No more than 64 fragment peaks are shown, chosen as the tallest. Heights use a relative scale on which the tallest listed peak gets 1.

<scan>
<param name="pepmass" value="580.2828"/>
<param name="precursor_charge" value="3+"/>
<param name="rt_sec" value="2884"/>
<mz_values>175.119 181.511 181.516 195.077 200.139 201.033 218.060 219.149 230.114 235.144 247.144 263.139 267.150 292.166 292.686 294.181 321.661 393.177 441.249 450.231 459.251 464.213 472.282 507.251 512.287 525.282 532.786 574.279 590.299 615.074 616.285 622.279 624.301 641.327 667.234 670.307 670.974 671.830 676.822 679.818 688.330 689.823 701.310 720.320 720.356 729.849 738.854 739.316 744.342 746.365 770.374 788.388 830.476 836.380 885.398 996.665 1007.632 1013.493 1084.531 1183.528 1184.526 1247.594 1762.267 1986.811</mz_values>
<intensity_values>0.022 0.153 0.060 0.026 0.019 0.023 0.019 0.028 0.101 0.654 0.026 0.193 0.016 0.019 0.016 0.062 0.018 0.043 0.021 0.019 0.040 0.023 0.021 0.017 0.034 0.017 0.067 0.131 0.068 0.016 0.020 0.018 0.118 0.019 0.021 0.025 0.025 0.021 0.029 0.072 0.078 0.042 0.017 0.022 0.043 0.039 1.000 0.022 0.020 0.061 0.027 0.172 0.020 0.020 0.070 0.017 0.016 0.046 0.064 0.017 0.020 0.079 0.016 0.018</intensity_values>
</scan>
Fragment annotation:
294.181  y2 +FK
441.249  y3 +F
512.287  y4 +A
641.327  y5 +E
770.374  y6 +E
885.398  y7 +D
1013.493  y8 +K
507.251  y8(2+)
1084.531  y9 +A
1247.594  y10 +Y
624.301  y10(2+)
688.330  y11(2+) +Q
738.854  y12(2+) +T
788.388  y13(2+) +V
263.139  b2 +YV
679.818  y11-NH3(2+)
729.849  y12-H2O(2+)
235.144  a2
574.279  prec-H2O(3+)
200.139  internal-AK
230.114  internal-TQ
393.177  internal-TQY
464.213  internal-TQYA
Top hit: YVTQYAKDEEAFFK
Match confidence: 0.99
Modified residues: none | Formula: C82H115N17O25 | Mass error: +0.9 ppm | Backbone bonds with an ion: 12 of 13 | Species: Chlamydomonas reinhardtii | Neutral mass: 1737.827 Da | Order not shown by the fragments: F13-K14

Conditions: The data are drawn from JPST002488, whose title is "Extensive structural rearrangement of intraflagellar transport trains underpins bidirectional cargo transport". The sample under study is from Chlamydomonas reinhardtii. Sample conditions: strain: CC-4422 (dhc1b-3, mt+); genotype: dhc1b-3 temperature-sensitive dynein-2 heavy chain mutant; material: cilia; treatment: 34 °C for 10 hours, in situ DSSO cross-linking; medium: Tris-acetate-phosphate (TAP); extract: DSSO cross-linked peptides, size exclusion chromatography fraction; fraction: SEC B12. Cleavage enzyme: trypsin. These spectra were measured on Orbitrap Eclipse.